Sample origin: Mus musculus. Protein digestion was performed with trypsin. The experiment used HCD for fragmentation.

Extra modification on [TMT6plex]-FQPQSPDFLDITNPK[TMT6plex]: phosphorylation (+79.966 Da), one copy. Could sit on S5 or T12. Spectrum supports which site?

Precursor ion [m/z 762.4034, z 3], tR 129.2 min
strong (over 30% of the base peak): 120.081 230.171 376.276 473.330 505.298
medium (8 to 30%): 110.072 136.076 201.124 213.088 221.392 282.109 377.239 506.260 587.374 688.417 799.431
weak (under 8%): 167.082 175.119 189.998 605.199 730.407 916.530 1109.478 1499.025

The modification is assigned to S5: [TMT6plex]-FQPQS[Phospho]PDFLDITNPK[TMT6plex]. Localization to S5 is in line with y4 at 688.417, y6 at 916.530 and b7 at 1109.478; localization to T12 is not.

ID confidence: fairly high
Peak labels:
376.276,y1
473.330,y2
587.374,y3
688.417,y4
916.530,y6
377.239,b1
505.298,b2
730.407,b4
1109.478,b7
799.431,b5-H3PO4
213.088,int(PD)
605.199,int(PQS[Phospho]PD)
120.081,imm F
230.171,whole tag